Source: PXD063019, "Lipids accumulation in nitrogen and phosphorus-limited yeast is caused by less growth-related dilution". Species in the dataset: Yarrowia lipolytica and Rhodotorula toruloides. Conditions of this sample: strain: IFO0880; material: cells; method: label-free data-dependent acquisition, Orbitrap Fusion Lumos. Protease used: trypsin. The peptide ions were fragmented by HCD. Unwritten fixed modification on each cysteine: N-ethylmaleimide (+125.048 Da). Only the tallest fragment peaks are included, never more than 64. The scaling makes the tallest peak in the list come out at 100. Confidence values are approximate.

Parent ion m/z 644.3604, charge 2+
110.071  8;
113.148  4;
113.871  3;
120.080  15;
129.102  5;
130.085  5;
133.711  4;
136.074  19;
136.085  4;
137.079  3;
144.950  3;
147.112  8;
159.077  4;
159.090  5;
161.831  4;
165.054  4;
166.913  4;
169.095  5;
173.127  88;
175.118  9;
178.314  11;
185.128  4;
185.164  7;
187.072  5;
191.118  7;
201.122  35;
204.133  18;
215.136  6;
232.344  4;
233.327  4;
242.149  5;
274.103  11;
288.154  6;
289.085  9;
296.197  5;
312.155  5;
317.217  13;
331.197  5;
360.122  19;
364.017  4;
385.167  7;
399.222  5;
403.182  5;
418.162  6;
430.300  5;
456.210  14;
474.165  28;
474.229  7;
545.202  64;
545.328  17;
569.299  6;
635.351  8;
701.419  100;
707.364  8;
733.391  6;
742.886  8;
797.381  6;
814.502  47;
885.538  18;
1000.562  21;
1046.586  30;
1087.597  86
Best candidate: SLSDALGVDILGK
Confidence in the match: 0.99
Molecular formula: C56H98N14O20
Bond coverage: 10 of 12
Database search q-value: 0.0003
Observed mass: 1286.706 Da
Residues whose order the peaks leave open: S1-L2, G7-V8
Peak annotations: 129.10 = y1-H2O; 130.09 = y1-NH3; 147.11 = y1; 159.08 = DA-CO internal; 173.13 = a2; 185.13 = AL internal; 187.07 = DA internal; 201.12 = b2; 204.13 = y2; 242.15 = ALG internal; 274.10 = SDA internal; 288.15 = b3; 317.22 = y3; 385.17 = b4-H2O; 399.22 = DILG internal; 403.18 = b4; 430.30 = y4; 456.21 = b5-H2O; 545.33 = y5; 569.30 = b6-H2O; 635.35 = precursor-H2O^2; 701.42 = y7; 814.50 = y8; 885.54 = y9; 1000.56 = y10; 1087.60 = y11